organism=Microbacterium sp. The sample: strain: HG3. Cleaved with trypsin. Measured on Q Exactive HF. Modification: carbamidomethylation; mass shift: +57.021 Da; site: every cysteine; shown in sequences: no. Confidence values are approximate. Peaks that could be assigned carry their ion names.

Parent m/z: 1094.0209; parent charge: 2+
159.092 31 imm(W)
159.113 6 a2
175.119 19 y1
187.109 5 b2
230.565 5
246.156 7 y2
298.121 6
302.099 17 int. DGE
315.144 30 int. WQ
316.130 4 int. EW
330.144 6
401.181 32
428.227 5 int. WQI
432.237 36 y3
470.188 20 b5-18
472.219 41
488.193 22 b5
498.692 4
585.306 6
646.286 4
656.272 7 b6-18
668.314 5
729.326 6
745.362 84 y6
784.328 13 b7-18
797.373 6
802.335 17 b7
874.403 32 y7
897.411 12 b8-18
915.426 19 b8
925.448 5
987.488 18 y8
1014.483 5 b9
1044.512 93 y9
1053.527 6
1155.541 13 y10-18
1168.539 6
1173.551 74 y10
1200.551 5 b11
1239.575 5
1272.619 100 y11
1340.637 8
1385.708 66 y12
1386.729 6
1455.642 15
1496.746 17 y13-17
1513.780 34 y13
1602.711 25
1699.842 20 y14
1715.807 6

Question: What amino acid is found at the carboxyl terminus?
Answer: R, that is, arginine.

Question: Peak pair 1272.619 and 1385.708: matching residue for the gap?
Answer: The separation is 113.089, consistent with leucine or isoleucine (L/I) at residue mass 113.084.

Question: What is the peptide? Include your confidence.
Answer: SVDGEWQIVEGLEPTDWAR
Match confidence: 99%
Other possibilities: n/a

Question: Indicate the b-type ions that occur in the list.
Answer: b2, b5, b7, b8, b9 and b11.

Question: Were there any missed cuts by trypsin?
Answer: Missed cleavages: none.